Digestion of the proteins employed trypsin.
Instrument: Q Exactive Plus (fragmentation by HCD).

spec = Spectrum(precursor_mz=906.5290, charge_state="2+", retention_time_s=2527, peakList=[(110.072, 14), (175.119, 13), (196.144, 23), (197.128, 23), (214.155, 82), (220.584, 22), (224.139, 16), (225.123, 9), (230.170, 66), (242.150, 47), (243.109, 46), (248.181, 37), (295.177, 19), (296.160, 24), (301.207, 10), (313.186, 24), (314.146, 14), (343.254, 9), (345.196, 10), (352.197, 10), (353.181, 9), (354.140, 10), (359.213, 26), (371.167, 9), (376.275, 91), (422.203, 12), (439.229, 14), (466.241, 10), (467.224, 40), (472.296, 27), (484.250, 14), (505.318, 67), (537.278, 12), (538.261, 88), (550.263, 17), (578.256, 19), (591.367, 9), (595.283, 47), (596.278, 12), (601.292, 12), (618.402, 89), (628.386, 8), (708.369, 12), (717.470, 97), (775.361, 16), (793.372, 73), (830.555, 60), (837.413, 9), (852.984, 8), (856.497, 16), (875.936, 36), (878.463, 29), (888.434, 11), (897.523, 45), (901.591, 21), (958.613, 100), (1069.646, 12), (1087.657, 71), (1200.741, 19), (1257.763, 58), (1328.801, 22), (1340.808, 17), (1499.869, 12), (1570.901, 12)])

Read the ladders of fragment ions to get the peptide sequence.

The precursor m/z of 906.5290 at charge 2+ translates to a neutral mass of 1811.043 Da.

From the C-terminus, the y series, with water plus one proton (19.018) as its origin:
y1 376.275: +357.257 = K(+229.16)
y2 505.318: +129.043 = E
y3 618.402: +113.084 = L/I
y4 717.470: +99.068 = V
y5 830.555: +113.085 = L/I
y6 901.591: +71.036 = A
y7 958.613: +57.022 = G
y8 1087.657: +129.044 = E
y9 1200.741: +113.084 = L/I
y10 1257.763: +57.022 = G
y11 1328.801: +71.038 = A
y13 1499.869: +171.068 = perhaps G + N (order unknown)
y14 1570.901: +71.032 = A
Delta mass, final y ion to intact peptide (MH+): 241.15 = perhaps L/I + Q (order unknown)

b series read N-terminus first; origin at a proton (1.007):
b2 242.150: +241.143 = perhaps L/I + Q (order unknown)
b3 313.186: +71.036 = A
b5 484.250: +171.064 = perhaps G + N (order unknown)

What the steps support is (241.143 Da)A(171.064 Da)AGLEGALVLEK(tmt); they leave the rest open. Read L as L or I.

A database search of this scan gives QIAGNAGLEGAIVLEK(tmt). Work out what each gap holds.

- QI: calculated 241.143, observed 241.143
- GN: calculated 171.064, observed 171.064
Total: 1811.036 Da calculated, 1811.043 Da from the precursor.

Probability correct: 99%
Assignments: 214.155: a2; 224.139: b2-H2O; 225.123: b2-NH3; 230.170: intact tag; 242.150: b2; 243.109: internal-AGN; 295.177: b3-H2O; 296.160: b3-NH3; 313.186: b3; 314.146: internal-AGNA; 352.197: b4-H2O; 353.181: b4-NH3; 376.275: y1; 466.241: b5-H2O; 467.224: b5-NH3; 484.250: b5; 505.318: y2; 537.278: b6-H2O; 538.261: b6-NH3; 595.283: b7-NH3; 618.402: y3; 708.369: b8-NH3; 717.470: y4; 830.555: y5; 837.413: b9-NH3; 897.523: parent-H2O^2+; 901.591: y6; 958.613: y7; 1069.646: y8-H2O; 1087.657: y8; 1200.741: y9; 1257.763: y10; 1328.801: y11; 1499.869: y13; 1570.901: y14